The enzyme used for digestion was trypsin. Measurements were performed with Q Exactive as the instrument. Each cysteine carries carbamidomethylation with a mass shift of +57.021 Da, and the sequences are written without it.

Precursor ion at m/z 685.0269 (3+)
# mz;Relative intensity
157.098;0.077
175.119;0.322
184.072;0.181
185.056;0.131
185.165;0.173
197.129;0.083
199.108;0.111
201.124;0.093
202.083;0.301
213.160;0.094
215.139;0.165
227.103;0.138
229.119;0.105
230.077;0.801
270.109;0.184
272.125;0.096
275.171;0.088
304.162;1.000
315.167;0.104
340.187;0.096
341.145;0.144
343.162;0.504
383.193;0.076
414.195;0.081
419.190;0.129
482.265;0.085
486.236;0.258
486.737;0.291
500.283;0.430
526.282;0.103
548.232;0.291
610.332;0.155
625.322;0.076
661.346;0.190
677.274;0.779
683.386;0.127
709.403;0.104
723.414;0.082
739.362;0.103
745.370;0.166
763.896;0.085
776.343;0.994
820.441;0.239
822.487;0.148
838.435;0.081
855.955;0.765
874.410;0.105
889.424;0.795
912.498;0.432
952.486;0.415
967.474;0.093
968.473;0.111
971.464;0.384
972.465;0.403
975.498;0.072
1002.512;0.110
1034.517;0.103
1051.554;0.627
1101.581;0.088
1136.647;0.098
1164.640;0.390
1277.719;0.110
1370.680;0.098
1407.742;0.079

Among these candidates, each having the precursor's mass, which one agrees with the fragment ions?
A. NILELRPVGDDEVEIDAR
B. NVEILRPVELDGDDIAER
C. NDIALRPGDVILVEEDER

Final answer: C, NDIALRPGDVILVEEDER. Totals of matched b and y ions: 1 for A, 5 for B and 23 for C.

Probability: 99%
Annotation:
y(1) 175.12
VI-CO internal 185.17
DI-CO internal 201.12
a(2) 202.08
VI internal 213.16
DI internal 229.12
b(2) 230.08
PGD internal 270.11
y(2) 304.16
a(3) 315.17
b(3) 343.16
b(4) 414.20
y(3) 419.19
PGDVI internal 482.27
b(10)(2+) 526.28
y(4) 548.23
y(5) 677.27
b(6) 683.39
y(13)(2+) 763.90
y(6) 776.34
y(14)(2+) 820.44
y(15)(2+) 855.96
y(7) 889.42
y(16)(2+) 912.50
b(9) 952.49
y(8) 1002.51
b(10) 1051.55
y(9) 1101.58
a(11) 1136.65
b(11) 1164.64
b(12) 1277.72
y(12) 1370.68
Likely interfering peptide: VGDAPLEGVELPENMPQGAK/3 at m/z 684.34, with b(2) 157.10, b(3) 272.13, y(3) 275.17, y(5) 500.28, b(8) 739.36, y(7) 745.37, b(9) 838.44, y(8) 874.41, b(10) 967.47, y(9) 971.46